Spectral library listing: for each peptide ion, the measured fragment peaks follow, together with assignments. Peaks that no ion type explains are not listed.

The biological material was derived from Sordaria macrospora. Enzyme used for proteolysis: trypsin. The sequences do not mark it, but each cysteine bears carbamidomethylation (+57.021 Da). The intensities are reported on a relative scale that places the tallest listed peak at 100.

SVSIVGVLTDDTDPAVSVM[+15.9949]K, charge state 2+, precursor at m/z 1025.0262
147.112	9	y1
159.113	9	a2
173.128	9	int. SI-28
187.108	25	b2
201.123	12	int. SI
256.129	45	b3-18
256.165	9	int. VGV
268.166	6	int. PAV
274.140	26	b3
294.147	23	y2
369.212	64	b4-18
387.224	21	b4
416.249	22	y4-64
468.279	8	b5-18
480.247	80	y4
525.301	28	b6-18
624.373	7	b7-18
747.406	100	y7
1078.498	19	y10
1193.516	21	y11
1294.562	55	y12
1407.656	34	y13
1563.762	16	y15
Confidence in the match: 0.99

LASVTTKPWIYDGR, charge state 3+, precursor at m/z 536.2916
136.075	1	immonium Y
157.133	24	a2
159.076	2	int. AS
159.113	11	int. SV-28
173.055	2	int. DG
185.092	3	int. TT-18
185.129	16	b2
187.108	6	int. SV
203.102	2	int. TT
212.139	3	int. TK-18
230.150	9	int. TK
232.140	21	y2
254.149	5	b3-18
270.145	2	int. SVT-18
272.160	4	b3
288.156	2	int. SVT
313.187	1	int. TTK-18
331.196	3	int. TTK
347.165	2	y3
397.222	2	int. PWI
453.728	2	y7(2+)
510.230	6	y4
517.776	1	y8(2+)
618.822	3	y10(2+)
623.315	4	y5
809.394	6	y6
906.450	100	y7
1034.540	6	y8
1135.591	5	y9
1236.642	4	y10
1422.736	5	y12
1493.769	3	y13
Confidence in the match: 0.99

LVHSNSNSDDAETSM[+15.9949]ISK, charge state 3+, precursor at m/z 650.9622
147.113	8	y1
159.077	3	int. DA-28
185.165	12	a2
187.072	4	int. DA
201.088	5	int. AE
203.066	8	int. SD
216.133	5	y2-18
231.063	4	int. DD
234.145	28	y2
235.073	3	int. SM[+15.9949]
318.093	6	int. SDD
347.230	10	y3
350.219	19	b3
403.157	7	int. SNSN
411.692	4	b8-17(2+)
430.266	4	y4-64
437.248	4	b4
494.264	7	y4
517.301	7	y5-64
535.230	5	b10(2+)
551.293	8	b5
581.294	39	y5
618.344	41	y6-64
620.322	6	b6-18
638.329	10	b6
682.344	100	y6
752.364	22	b7
793.368	11	y7-18
811.380	44	y7
822.388	4	b8-17
882.418	15	y8
933.457	10	y9-64
937.390	16	b9-17
954.427	7	b9
980.427	4	y9-17
997.446	12	y9
1052.434	8	b10-17
1069.447	19	b10
Confidence in the match: 0.99

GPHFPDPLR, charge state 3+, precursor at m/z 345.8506
86.097	6	immonium L/I
110.071	6	immonium H
120.081	37	immonium F
127.087	3	a2
175.119	29	y1
183.149	5	int. PL-28
193.131	18	y3(2+)
207.125	1	int. PH-28
211.144	4	int. PL
213.086	5	int. PD
235.119	6	int. PH
257.140	4	int. HF-28
268.634	5	b5(2+)
271.176	4	y2-17
274.130	9	b3-18
285.134	7	int. HF
288.203	21	y2
292.139	13	b3
317.141	1	b6-18(2+)
326.146	3	b6(2+)
367.244	4	y3-18
368.230	6	y3-17
382.188	3	int. PHF
385.256	100	y3
411.213	14	a4
439.209	22	b4
497.215	1	int. HFPD
500.285	4	y4
597.336	2	y5
651.290	2	b6
Confidence in the match: 0.99